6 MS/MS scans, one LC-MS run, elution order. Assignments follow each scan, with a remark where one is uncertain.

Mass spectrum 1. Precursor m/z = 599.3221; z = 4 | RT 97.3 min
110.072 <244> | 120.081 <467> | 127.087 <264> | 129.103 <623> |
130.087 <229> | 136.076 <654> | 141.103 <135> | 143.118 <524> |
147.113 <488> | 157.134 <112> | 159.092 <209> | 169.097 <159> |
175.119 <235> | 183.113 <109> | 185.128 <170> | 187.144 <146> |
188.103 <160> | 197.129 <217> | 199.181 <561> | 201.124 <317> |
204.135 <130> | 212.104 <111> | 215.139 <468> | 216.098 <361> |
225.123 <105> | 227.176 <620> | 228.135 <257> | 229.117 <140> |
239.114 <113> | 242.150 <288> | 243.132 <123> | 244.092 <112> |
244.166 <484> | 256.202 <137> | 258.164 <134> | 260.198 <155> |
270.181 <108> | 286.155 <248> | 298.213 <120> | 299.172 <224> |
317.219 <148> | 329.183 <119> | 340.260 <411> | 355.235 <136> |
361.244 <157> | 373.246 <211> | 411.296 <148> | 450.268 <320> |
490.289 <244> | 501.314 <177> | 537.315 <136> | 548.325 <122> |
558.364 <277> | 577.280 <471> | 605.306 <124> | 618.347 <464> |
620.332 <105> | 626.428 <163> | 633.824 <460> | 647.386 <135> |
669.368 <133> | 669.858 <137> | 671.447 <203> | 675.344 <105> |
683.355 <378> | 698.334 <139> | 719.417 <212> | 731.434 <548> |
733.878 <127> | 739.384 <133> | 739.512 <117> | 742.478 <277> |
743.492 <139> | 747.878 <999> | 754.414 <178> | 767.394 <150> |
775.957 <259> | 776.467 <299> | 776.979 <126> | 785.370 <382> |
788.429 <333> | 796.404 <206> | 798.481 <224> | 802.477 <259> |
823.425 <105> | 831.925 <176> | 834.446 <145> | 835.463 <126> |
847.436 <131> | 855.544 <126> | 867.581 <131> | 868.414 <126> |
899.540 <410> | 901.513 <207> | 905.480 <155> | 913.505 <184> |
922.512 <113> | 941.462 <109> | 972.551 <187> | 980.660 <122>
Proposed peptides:
1. VWNTFHRPDLVEPALQETLK with an M+1 precursor, firm
Mods: none
Elemental formula: C110H169N29O31
Explained peaks: immonium H 110.072; immonium F 120.081; y1-H2O 129.103; y1-NH3 130.087; y1 147.113; immonium W 159.092; a2 258.164; y2 260.198; b2 286.155; y3 361.244; y8++ 450.268; y4 490.289; b9++ 577.280; y5 618.347; b10++ 633.824; y12-H2O++ 669.368; y12-NH3++ 669.858; b11++ 683.355; y6 731.434; b12++ 747.878; b6 785.370; b13++ 796.404; y7 802.477; b14-NH3++ 823.425; b14++ 831.925; b7 941.462

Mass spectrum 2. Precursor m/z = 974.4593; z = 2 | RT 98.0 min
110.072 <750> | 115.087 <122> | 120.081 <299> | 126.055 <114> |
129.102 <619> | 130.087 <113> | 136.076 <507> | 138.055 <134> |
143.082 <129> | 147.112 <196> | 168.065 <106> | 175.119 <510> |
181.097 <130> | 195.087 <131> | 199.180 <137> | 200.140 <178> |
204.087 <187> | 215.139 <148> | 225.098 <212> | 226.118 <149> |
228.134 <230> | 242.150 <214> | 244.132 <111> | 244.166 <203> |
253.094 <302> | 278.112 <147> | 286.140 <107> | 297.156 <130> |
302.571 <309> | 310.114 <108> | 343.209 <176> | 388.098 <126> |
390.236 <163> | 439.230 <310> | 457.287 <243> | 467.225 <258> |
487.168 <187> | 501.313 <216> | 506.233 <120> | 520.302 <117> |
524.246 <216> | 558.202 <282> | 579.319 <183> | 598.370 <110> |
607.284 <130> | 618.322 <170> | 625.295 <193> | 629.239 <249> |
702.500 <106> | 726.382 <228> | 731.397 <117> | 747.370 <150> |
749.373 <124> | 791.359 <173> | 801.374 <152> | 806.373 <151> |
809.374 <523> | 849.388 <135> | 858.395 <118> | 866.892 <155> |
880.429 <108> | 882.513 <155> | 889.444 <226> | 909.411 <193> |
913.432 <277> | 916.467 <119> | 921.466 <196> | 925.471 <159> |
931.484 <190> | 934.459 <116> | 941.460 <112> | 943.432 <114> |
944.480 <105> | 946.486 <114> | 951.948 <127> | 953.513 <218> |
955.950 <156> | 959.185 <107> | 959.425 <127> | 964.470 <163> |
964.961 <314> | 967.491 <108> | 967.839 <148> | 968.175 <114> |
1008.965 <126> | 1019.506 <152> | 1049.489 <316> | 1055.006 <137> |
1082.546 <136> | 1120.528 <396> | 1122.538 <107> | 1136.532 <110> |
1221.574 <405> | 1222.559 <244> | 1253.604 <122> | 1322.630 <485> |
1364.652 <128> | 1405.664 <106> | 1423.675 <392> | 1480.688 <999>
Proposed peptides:
1. TLDHGTTTAC(cam)YFGSLFR with an M+1 precursor, firm
Mods: carbamidomethylation on C10
Elemental formula: C86H127N23O27S
Explained peaks: immonium H 110.072; immonium F 120.081; immonium Y 136.076; y1 175.119; b2 215.139; DHG internal 310.114; a4 439.230; b4 467.225; b5-H2O 506.233; b5 524.246; y5 579.319; b6-H2O 607.284; b6 625.295; y14++ 809.374; y15++ 866.892; precursor-H2O++ 964.961; y8 1049.489; y9 1120.528; y10 1221.574; y11 1322.630; y12-H2O 1405.664; y12 1423.675; y13 1480.688

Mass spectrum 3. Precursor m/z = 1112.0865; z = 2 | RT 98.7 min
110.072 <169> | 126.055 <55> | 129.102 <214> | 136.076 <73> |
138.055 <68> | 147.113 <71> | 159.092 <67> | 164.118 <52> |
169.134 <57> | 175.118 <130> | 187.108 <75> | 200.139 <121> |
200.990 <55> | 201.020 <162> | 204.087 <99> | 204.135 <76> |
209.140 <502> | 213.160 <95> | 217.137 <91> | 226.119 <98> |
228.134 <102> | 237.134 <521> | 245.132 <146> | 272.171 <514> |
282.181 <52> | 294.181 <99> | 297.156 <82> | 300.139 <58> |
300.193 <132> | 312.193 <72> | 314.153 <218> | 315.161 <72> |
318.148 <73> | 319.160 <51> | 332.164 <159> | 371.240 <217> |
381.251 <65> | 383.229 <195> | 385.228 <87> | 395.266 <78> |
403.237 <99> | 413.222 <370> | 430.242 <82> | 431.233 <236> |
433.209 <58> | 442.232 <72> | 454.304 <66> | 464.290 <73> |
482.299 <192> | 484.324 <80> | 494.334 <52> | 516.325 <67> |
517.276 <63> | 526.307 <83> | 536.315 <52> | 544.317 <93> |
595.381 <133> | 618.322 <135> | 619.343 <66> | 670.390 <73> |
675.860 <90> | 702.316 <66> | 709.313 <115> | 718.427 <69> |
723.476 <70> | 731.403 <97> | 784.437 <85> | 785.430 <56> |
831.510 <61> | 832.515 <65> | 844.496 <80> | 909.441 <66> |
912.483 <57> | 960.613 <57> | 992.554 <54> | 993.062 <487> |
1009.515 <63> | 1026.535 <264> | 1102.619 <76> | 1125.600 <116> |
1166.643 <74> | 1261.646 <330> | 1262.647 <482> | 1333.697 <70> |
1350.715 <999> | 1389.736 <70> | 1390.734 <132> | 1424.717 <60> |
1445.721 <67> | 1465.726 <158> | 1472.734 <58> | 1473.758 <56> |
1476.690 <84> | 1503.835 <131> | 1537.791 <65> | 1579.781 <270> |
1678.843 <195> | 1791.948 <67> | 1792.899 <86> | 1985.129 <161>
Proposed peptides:
1. LMSVIVNDPQVNQNGEIVPR with an M+1 precursor, firm
Mods: none
Elemental formula: C95H160N28O31S
Explained peaks: y1 175.118; a2 217.137; b2 245.132; y2 272.171; SVI-H2O internal 282.181; MSV-H2O internal 300.139; SVI internal 300.193; b3-H2O 314.153; MSV internal 318.148; b3 332.164; y3 371.240; a4 403.237; b4-H2O 413.222; b4 431.233; IVND internal 442.232; y4 484.324; a5 516.325; b5-H2O 526.307; b5 544.317; y11-H2O++ 618.322; y6 670.390; y12++ 675.860; y7 784.437; y8 912.483; y9-NH3 1009.515; y9 1026.535; y10 1125.600; y12-NH3 1333.697; y12 1350.715; y13 1465.726; y14 1579.781; y15 1678.843; y16 1791.948

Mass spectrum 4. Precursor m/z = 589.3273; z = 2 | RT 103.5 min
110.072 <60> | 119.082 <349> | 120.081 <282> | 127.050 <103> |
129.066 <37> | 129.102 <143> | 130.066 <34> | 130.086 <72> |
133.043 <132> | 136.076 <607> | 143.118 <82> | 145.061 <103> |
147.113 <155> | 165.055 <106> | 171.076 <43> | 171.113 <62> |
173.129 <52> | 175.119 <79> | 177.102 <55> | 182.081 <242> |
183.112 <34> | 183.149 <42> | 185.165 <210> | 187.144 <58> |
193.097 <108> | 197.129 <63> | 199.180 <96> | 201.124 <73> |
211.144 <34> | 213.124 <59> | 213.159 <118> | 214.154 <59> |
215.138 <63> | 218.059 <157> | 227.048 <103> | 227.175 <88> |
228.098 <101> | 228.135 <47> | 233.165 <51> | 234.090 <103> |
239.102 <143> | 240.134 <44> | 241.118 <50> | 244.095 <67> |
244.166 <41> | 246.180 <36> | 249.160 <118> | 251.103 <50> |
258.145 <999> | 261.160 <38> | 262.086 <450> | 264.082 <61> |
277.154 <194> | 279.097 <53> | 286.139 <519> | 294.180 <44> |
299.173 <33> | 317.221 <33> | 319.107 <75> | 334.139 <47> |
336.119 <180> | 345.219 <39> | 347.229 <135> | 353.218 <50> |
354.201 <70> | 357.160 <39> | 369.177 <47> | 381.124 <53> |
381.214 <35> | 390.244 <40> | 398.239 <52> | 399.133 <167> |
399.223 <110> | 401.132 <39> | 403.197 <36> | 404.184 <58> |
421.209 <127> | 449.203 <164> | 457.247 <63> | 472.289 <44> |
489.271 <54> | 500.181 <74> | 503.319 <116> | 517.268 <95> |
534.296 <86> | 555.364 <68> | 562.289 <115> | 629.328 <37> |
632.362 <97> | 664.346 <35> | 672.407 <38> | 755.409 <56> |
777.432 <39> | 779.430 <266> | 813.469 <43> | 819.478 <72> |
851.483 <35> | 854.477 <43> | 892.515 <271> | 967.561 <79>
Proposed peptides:
1. (cam)-DLLFEGVTVK, tentative
2. D(cam)LLFEGVTVK, speculative
The fragments leave the site open.
Explained peaks, taking the likeliest candidate: immonium F 120.081; y1-H2O 129.102; y1-NH3 130.086; a1 145.061; y1 147.113; y2 246.180; a2 258.145; b2 286.139; FEG internal 334.139; y3 347.229; b3-H2O 381.214; b3 399.223; y5 503.319; y6 632.362; y7 779.430; y8 892.515

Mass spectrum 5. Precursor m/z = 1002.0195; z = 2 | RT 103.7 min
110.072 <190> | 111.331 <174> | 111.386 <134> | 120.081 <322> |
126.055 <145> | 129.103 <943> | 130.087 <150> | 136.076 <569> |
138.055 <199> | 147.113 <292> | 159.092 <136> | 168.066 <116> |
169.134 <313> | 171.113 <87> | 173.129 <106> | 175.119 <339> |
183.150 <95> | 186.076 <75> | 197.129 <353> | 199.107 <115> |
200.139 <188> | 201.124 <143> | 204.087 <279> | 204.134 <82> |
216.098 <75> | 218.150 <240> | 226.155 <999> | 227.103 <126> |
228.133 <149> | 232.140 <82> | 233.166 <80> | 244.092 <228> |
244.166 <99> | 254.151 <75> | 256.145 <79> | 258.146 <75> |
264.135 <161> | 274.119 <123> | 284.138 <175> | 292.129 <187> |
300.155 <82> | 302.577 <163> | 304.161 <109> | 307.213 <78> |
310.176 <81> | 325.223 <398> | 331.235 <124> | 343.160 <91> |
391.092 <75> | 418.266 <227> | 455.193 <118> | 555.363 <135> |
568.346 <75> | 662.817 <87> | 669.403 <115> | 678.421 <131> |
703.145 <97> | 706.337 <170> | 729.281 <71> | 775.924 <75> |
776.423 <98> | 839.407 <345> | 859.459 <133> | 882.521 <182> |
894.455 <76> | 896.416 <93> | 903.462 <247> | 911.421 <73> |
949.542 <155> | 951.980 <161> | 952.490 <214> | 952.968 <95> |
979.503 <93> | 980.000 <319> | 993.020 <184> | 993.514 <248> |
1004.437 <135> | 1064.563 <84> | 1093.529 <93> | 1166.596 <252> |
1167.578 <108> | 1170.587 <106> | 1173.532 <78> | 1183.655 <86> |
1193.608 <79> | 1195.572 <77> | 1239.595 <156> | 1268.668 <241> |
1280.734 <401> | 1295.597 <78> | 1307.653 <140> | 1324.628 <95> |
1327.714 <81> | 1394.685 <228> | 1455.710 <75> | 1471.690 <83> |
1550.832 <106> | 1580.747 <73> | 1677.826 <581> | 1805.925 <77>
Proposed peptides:
1. VPKPWSNEDAAEFLSLAK with an M+1 precursor, firm
Mods: none
Elemental formula: C92H140N22O28
Explained peaks: immonium F 120.081; y1-H2O 129.103; y1-NH3 130.087; y1 147.113; immonium W 159.092; a2 169.134; b2 197.129; y2-H2O 200.139; y2-NH3 201.124; y2 218.150; b3-H2O 307.213; b3 325.223; y3 331.235; y4 418.266; b12++ 662.817; y6 678.421; PWSNED internal 729.281; y15++ 839.407; y16-H2O++ 894.455; y16++ 903.462; y9 949.542; y17++ 951.980; y17++ isotope 952.490; precursor-NH3++ 993.020; precursor-NH3++ isotope 993.514; y10 1064.563; a11 1167.578; y11 1193.608; b11 1195.572; y12 1307.653; b12 1324.628; y13 1394.685; b13 1471.690; y14 1580.747; y15 1677.826; y16 1805.925

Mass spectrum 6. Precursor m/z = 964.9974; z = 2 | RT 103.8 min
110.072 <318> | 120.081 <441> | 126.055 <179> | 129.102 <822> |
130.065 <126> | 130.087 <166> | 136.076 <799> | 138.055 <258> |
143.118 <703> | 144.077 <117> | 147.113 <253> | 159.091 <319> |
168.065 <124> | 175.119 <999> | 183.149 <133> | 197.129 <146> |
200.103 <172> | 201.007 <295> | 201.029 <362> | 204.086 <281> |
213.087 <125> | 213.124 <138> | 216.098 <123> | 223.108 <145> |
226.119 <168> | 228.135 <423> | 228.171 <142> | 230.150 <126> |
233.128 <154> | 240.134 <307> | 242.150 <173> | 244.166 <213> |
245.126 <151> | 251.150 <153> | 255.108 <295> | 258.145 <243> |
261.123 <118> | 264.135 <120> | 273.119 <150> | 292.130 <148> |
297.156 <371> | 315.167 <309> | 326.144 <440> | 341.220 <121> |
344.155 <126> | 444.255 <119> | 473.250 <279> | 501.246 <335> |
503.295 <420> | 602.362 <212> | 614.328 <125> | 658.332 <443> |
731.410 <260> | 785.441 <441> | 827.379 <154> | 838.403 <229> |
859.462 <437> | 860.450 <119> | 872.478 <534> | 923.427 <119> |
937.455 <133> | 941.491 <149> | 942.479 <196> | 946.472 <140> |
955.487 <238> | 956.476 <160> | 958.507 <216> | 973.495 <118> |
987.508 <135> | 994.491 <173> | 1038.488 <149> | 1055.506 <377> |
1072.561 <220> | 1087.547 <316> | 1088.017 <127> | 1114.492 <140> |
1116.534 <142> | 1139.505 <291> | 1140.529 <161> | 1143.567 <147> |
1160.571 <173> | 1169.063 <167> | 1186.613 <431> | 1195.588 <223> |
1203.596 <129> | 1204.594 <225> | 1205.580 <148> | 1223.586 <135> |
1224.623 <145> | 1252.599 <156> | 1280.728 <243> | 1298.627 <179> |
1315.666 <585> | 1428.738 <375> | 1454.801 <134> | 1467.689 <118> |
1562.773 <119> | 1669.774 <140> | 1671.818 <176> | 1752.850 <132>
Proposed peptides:
1. (cam)-LSGWLENNVQEVGGTLR, fair
Explained peaks: a1 143.118; immonium W 159.091; y1 175.119; GGT internal 216.098; a2 230.150; b2-H2O 240.134; b2 258.145; b3-H2O 297.156; b3 315.167; a4 473.250; b4 501.246; y5 503.295; y6 602.362; b5 614.328; y12++ 658.332; y7 731.410; y8 859.462; y9-NH3 941.491; precursor-NH3++ 956.476; y10 1072.561; y11 1186.613; y12-NH3 1298.627; y12 1315.666; y13 1428.738; y15 1671.818

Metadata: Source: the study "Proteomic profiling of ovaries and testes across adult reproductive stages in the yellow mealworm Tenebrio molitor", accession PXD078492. The sample comes from Tenebrio molitor. The study profiles the proteomes of adult yellow mealworm gonads to follow reproductive ageing. Ovaries and testes were taken from one eclosion cohort at 1, 20 and 50 days after eclosion: newly emerged adults, peak oviposition and post-peak. Conditions of this sample: material: ovary; time: 1 days post-eclosion. Enzymatic digestion was performed using trypsin. Mass spectrometer: Q Exactive HF. Fragmentation method: HCD.